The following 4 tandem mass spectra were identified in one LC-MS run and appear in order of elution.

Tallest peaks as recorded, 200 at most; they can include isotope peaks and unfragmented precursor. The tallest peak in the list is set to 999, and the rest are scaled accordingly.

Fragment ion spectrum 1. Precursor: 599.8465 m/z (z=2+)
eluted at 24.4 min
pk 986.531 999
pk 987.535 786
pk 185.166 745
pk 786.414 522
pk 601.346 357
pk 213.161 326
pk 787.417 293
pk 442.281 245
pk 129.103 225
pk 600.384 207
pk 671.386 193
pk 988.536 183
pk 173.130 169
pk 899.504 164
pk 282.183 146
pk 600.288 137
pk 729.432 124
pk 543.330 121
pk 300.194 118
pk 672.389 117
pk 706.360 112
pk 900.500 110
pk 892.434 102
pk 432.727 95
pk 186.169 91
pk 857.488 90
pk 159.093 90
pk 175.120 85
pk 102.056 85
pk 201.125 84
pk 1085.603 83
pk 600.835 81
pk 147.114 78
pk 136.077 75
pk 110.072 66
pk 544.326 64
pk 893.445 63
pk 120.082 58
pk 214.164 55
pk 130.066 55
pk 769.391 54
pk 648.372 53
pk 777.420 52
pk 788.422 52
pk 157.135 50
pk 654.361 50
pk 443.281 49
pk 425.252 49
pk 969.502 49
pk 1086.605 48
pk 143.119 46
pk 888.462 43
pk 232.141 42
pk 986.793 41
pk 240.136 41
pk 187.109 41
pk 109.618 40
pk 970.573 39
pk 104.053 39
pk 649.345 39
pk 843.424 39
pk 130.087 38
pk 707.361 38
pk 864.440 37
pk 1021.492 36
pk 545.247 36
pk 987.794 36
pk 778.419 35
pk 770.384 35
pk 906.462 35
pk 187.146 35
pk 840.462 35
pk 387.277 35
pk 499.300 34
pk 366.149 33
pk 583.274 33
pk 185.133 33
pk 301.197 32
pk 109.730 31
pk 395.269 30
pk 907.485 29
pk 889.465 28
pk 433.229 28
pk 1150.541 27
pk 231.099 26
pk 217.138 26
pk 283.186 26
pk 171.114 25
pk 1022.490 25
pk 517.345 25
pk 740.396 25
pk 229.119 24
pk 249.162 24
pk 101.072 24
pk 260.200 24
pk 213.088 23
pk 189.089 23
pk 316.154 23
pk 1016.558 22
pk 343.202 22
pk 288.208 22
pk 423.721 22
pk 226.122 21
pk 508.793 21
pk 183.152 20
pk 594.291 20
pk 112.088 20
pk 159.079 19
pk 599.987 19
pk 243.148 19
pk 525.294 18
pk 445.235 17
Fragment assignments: y1 = 175.120 | y2 = 232.141 | y4 = 442.281 | y5 = 543.330 | y6 = 671.386 | y7 = 786.414 | y8 = 899.504 | y9 = 986.531 | y10 = 1085.603 | b2 = 213.161 | b3 = 300.194 | y4-NH3 = 425.252 | y6-NH3 = 654.361 | y7-NH3 = 769.391 | y9-NH3 = 969.502 | b3-H2O = 282.183 | b4-H2O = 395.269 | b7-NH3 = 740.396 | a2 = 185.166 | internal-IG-CO = 143.119 | internal-IG = 171.114 | internal-SI-CO = 173.130 | internal-VS = 187.109 | internal-SI = 201.125 | internal-ID = 229.119 | internal-SID = 316.154 | imm Q = 101.072 | imm R-NH3 = 112.088 | a2 isotope = 186.169 | b2 isotope = 214.164 | b3-H2O isotope = 283.186 | b3 isotope = 301.197 | y4 isotope = 443.281 | y6 isotope = 672.389 | y7 isotope = 787.417 | y7 2nd isotope = 788.422 | y8 isotope = 900.500 | y9 isotope = 987.535 | y9 2nd isotope = 988.536 | y10 isotope = 1086.605
Peptide matches:
1. IVSIDQTPIGR	almost certain
Measured neutral mass: 1197.678 Da
Further peaks fit a co-eluting peptide: LYRSEGWEEMEKIK (3+), giving y1 = 147.114 | y2 = 260.200 | b6 = 706.360 | y6 = 777.420 | b7 = 892.434 | y7 = 906.462

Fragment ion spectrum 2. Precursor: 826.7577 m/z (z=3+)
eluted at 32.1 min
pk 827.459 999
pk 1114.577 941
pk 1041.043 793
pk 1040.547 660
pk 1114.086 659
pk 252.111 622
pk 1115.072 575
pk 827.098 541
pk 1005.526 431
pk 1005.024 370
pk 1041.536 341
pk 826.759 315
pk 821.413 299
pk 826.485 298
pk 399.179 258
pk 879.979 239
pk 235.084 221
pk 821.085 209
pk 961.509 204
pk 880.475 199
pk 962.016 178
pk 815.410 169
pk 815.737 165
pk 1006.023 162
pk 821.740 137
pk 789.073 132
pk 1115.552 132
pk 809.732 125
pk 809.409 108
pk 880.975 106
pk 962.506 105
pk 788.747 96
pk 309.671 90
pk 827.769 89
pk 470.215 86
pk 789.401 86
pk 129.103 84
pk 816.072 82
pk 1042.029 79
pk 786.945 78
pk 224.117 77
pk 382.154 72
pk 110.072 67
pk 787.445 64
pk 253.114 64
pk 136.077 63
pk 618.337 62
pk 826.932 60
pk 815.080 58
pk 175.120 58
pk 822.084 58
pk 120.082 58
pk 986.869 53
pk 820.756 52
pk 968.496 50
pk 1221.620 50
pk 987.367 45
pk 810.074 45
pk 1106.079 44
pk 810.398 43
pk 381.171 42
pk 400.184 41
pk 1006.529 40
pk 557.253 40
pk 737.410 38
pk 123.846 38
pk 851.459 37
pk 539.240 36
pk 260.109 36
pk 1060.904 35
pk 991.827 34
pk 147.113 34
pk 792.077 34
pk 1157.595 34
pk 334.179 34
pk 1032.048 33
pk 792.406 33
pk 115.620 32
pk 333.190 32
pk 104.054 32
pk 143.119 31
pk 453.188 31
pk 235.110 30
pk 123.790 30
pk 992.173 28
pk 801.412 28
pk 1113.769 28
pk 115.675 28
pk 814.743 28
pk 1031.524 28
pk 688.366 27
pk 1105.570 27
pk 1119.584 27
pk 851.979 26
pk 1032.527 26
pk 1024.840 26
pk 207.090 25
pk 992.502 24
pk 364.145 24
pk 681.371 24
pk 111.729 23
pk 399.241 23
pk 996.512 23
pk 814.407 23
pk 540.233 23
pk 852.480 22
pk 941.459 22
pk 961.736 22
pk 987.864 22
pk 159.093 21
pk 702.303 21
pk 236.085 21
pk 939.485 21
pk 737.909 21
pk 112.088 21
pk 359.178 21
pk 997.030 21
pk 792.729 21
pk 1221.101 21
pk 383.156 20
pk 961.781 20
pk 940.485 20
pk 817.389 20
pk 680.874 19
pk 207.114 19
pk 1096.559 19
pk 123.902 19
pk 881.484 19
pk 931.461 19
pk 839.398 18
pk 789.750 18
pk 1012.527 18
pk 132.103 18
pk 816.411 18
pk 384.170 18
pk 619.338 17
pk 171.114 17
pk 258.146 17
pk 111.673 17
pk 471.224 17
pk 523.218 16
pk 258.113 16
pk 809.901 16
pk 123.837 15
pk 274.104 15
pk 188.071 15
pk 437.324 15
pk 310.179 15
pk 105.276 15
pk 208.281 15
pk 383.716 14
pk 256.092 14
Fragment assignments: y1 = 175.120 | y3 = 333.190 | y5 = 618.337 | y5^2 = 309.671 | y12^2 = 680.874 | y13^2 = 737.410 | y14^2 = 786.945 | y15^2 = 851.459 | y16^2 = 879.979 | y17^2 = 961.509 | y18^2 = 1005.024 | y19^2 = 1040.547 | y20^2 = 1114.086 | y21^3 = 788.747 | b2 = 252.111 | b3 = 399.179 | b4 = 470.215 | b5 = 557.253 | y7-NH3 = 817.389 | y10-NH3 = 1157.595 | y18-NH3^2 = 996.512 | y19-H2O^2 = 1031.524 | y19-NH3^2 = 1032.048 | y20-NH3^2 = 1105.570 | b2-NH3 = 235.084 | b3-H2O = 381.171 | b3-NH3 = 382.154 | b4-NH3 = 453.188 | b5-H2O = 539.240 | b5-NH3 = 540.233 | b6-H2O = 702.303 | b15-NH3^2 = 814.407 | b20-NH3^2 = 1115.552 | a2 = 224.117 | p-H2O^3 = 820.756 | p-NH3^3 = 821.085 | p^3 = 826.759 | imm H = 110.072 | imm R-NH3 = 112.088 | imm F = 120.082 | imm Y = 136.077 | b2-NH3 isotope = 236.085 | b2 isotope = 253.114 | b3-NH3 isotope = 383.156 | b3 isotope = 400.184 | y5 isotope = 619.338 | y12^2 isotope = 681.371 | y13^2 isotope = 737.909 | y14^2 isotope = 787.445 | p-NH3^3 isotope = 821.413 | p^3 isotope = 827.098 | y16^2 isotope = 880.475 | y16^2 2nd isotope = 880.975 | y16^2 3rd isotope = 881.484 | y17^2 isotope = 962.016 | y18^2 isotope = 1005.526 | y18^2 2nd isotope = 1006.023 | y18^2 3rd isotope = 1006.529 | y19^2 isotope = 1041.043 | y19^2 2nd isotope = 1041.536 | y20-NH3^2 isotope = 1106.079
Peptide matches:
1. NHFASYGEVLSVNLITDRETGR	almost certain
Measured neutral mass: 2477.251 Da

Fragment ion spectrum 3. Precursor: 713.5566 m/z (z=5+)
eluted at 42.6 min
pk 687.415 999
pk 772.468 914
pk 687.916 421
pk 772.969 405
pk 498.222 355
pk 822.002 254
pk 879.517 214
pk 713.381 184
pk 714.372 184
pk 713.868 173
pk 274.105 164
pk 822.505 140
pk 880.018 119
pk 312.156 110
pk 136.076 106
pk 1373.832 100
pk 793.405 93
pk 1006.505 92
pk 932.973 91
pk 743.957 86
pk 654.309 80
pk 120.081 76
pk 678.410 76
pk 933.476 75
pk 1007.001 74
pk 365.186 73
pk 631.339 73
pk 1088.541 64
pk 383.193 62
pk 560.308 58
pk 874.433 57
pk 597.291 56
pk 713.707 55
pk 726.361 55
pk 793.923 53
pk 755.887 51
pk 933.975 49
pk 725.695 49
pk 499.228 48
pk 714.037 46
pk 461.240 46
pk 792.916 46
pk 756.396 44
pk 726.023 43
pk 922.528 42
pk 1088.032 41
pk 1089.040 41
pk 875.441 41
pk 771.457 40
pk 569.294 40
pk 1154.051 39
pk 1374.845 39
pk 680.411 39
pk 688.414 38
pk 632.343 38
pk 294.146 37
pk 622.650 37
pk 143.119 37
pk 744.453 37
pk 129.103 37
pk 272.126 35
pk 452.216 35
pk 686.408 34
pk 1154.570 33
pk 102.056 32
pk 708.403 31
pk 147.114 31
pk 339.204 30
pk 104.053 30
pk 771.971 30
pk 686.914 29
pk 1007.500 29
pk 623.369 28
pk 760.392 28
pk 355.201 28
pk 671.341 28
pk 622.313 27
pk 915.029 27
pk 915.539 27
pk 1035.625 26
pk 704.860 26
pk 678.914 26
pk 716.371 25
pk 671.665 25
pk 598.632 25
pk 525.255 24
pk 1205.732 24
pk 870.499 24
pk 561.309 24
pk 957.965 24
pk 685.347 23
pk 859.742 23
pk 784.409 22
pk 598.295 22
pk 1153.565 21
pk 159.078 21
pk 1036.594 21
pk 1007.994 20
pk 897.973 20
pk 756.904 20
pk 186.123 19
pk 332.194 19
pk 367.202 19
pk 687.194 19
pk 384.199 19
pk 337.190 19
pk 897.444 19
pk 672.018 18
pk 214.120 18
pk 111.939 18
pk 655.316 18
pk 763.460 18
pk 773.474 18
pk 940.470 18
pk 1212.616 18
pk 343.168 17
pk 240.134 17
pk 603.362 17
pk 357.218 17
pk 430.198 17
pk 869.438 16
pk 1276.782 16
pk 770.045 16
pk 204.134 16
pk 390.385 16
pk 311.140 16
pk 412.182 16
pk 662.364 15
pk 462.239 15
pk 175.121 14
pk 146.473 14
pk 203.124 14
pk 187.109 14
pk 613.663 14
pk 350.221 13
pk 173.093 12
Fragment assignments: y1 = 147.114 | y3 = 332.194 | y4 = 461.240 | y5 = 560.308 | y6 = 631.339 | y7 = 760.392 | y8 = 874.433 | b13^2 = 755.887 | b16^2 = 897.444 | b17^2 = 932.973 | b17^3 = 622.313 | b18^2 = 1006.505 | b18^3 = 671.341 | b19^2 = 1088.032 | b19^3 = 725.695 | b20^2 = 1153.565 | b23^3 = 859.742 | y1-H2O = 129.103 | imm E = 102.056 | imm M = 104.053 | imm F = 120.081 | imm Y = 136.076 | y5 isotope = 561.309 | b17^3 isotope = 622.650 | y6 isotope = 632.343 | b19^3 isotope = 726.023 | b19^3 2nd isotope = 726.361 | b13^2 isotope = 756.396 | b13^2 2nd isotope = 756.904 | y8 isotope = 875.441 | b17^2 isotope = 933.476 | b17^2 2nd isotope = 933.975 | b18^2 isotope = 1007.001 | b18^2 2nd isotope = 1007.500 | b18^2 3rd isotope = 1007.994 | b19^2 isotope = 1088.541 | b19^2 2nd isotope = 1089.040
Peptide matches:
1. GFREIIDGKHDELPEGAFYMVGDINEAVENAK	highly likely
Measured neutral mass: 3562.747 Da

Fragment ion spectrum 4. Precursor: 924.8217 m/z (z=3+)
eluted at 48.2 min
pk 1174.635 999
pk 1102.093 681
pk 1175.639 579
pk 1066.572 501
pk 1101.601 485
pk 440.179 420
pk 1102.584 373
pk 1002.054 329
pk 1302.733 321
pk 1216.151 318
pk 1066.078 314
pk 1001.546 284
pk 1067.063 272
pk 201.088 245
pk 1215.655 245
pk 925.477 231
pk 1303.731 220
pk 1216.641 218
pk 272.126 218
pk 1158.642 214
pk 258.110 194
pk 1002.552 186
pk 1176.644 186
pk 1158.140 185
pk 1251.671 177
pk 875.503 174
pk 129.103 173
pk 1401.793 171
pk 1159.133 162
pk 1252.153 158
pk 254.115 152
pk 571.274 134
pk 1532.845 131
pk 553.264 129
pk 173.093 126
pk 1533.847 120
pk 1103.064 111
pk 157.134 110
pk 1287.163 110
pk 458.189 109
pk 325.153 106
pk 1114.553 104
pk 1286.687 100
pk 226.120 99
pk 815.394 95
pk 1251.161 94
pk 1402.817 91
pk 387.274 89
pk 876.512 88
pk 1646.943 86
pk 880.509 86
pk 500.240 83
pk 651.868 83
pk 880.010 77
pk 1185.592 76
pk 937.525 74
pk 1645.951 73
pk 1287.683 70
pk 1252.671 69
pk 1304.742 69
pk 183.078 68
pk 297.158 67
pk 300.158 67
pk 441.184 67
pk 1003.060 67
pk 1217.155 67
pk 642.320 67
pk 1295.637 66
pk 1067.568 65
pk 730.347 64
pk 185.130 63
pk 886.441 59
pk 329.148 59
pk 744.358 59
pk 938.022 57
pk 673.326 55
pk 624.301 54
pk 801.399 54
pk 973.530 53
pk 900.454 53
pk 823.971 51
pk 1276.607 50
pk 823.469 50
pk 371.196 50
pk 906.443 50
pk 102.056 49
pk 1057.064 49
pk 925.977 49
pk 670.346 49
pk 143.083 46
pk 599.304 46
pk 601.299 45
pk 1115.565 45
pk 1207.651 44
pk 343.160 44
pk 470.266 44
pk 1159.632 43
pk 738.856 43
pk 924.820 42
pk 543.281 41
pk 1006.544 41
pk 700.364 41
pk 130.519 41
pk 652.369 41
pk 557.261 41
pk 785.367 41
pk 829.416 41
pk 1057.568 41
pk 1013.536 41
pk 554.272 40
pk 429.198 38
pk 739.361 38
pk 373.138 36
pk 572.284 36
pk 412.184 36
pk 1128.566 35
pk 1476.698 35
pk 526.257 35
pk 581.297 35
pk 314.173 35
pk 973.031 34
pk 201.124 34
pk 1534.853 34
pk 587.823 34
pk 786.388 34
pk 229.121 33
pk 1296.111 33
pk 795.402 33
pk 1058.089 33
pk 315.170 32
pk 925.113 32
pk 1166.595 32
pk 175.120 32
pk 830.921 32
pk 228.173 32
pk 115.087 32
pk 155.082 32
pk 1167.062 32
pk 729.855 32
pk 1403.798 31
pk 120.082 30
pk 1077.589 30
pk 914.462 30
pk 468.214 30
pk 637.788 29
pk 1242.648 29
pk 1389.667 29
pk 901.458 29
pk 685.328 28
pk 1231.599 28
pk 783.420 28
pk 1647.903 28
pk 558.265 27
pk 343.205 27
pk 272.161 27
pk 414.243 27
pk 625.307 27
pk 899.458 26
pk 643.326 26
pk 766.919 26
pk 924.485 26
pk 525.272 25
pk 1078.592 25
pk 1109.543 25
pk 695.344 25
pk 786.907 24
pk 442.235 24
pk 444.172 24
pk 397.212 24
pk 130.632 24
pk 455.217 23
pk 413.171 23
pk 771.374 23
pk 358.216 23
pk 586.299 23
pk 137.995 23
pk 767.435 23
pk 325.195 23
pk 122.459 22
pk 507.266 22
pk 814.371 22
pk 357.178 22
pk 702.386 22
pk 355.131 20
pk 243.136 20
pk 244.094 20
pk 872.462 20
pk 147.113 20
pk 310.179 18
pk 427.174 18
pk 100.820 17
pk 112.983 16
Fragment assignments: y1 = 175.120 | y3 = 387.274 | y7 = 875.503 | y8 = 1006.544 | y9 = 1077.589 | y10 = 1174.635 | y10^2 = 587.823 | y11 = 1302.733 | y11^2 = 651.868 | y12 = 1401.793 | y13 = 1532.845 | y13^2 = 766.919 | y14 = 1645.951 | y14^2 = 823.469 | y15^2 = 880.010 | y16^2 = 937.525 | y17^2 = 973.031 | y18^2 = 1001.546 | y19^2 = 1066.078 | y20^2 = 1101.601 | y21^2 = 1158.140 | y22^2 = 1215.655 | y23^2 = 1251.161 | y24^2 = 1286.687 | b2 = 201.088 | b3 = 272.126 | b4 = 343.160 | b5 = 458.189 | b6 = 571.274 | b7 = 642.320 | y19-H2O^2 = 1057.064 | y23-NH3^2 = 1242.648 | b2-H2O = 183.078 | b3-H2O = 254.115 | b4-H2O = 325.153 | b5-H2O = 440.179 | b6-H2O = 553.264 | b7-H2O = 624.301 | a1 = 102.056 | a2 = 173.093 | a4 = 315.170 | a6 = 543.281 | p^3 = 924.820 | internal-AA-CO = 115.087 | internal-AA = 143.083 | internal-DL-CO = 201.124 | internal-VK = 228.173 | internal-DL = 229.121 | internal-GAD = 244.094 | internal-AAD = 258.110 | internal-ADL = 300.158 | internal-AAAD = 329.148 | internal-GADI = 357.178 | internal-ILM = 358.216 | internal-AADL = 371.196 | internal-EGAD = 373.138 | internal-DLAE = 429.198 | b5-H2O isotope = 441.184 | b6-H2O isotope = 554.272 | b7-H2O isotope = 625.307 | b7 isotope = 643.326 | y11^2 isotope = 652.369 | y14^2 isotope = 823.971 | y7 isotope = 876.512 | y15^2 isotope = 880.509 | y16^2 isotope = 938.022 | y17^2 isotope = 973.530 | y18^2 isotope = 1002.054 | y18^2 2nd isotope = 1002.552 | y18^2 3rd isotope = 1003.060 | y19-H2O^2 isotope = 1057.568 | y19^2 isotope = 1066.572 | y9 isotope = 1078.592 | y21^2 isotope = 1158.642 | y10 isotope = 1175.639 | y10 2nd isotope = 1176.644 | y22^2 isotope = 1216.151 | y23^2 isotope = 1251.671 | y11 isotope = 1303.731 | y11 2nd isotope = 1304.742 | y13 isotope = 1533.847 | y13 2nd isotope = 1534.853 | y14 isotope = 1646.943
Peptide matches:
1. EAAADLAEGADILMVKPAMPYLDVLR	almost certain
Measured neutral mass: 2771.443 Da
Further peaks fit a co-eluting peptide: AIEESGYRPGSEISLAIDAAASEFYK (3+), giving y1 = 147.113 | b2 = 185.130 | y2 = 310.179 | b3 = 314.173 | y5 = 673.326 | y6 = 744.358 | y7 = 815.394 | y8 = 886.441 | b8 = 906.443 | y10 = 1114.553 | y11 = 1185.592 | b13 = 1389.667 | b14 = 1476.698

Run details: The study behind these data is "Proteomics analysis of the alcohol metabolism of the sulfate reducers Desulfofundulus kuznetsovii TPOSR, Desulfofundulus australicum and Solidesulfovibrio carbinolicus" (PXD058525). Sample conditions: material: cells; genotype: wild type; treatment: electron donor: methanol; dose: 20 mM; medium: sulfate basal medium with cobalt and vitamin B12; time: mid-exponential phase. Protein cleavage by trypsin. Instrument: Orbitrap Exploris 480; fragmentation: HCD.